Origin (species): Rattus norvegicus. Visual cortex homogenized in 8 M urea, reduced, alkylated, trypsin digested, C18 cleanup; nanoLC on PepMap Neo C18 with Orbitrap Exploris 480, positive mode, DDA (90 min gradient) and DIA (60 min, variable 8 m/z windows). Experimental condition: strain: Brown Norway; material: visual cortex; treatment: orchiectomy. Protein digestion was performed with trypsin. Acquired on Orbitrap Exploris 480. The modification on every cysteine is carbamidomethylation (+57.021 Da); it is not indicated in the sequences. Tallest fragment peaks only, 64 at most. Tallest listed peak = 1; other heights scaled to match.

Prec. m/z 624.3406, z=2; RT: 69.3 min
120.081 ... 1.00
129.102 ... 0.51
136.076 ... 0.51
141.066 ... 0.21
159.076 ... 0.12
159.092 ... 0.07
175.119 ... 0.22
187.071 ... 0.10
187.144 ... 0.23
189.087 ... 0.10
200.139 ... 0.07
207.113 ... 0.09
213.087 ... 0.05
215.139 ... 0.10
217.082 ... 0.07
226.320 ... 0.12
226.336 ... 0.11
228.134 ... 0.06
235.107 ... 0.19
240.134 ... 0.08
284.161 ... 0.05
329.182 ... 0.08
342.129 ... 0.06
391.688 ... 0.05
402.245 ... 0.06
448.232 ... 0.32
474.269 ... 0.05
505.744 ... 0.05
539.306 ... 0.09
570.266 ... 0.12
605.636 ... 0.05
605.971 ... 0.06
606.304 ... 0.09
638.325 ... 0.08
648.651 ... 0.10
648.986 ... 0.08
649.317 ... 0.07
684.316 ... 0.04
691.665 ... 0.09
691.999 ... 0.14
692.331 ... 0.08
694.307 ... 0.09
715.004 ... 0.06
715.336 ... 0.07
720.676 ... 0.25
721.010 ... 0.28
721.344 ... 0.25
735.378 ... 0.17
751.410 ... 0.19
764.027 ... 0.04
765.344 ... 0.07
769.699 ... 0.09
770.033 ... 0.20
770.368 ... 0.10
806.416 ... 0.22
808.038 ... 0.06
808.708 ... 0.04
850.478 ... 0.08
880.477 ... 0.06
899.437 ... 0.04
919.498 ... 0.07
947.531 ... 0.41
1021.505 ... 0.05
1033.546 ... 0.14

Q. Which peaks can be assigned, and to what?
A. 175.119 (y1) | 735.378 (y6) | 806.416 (y7) | 919.498 (y8) | 1033.546 (y9) | 215.139 (b2) | 329.182 (b3) | 187.144 (a2) | 120.081 (imm(F))

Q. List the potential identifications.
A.
  TLNLAGNFLER (0.99)
Looks chimeric with: TSIPVLTSFGAR, charge 2, m/z 624.85; its peaks: 189.087 (b2) | 638.325 (y6) | 751.410 (y7) | 850.478 (y8) | 947.531 (y9)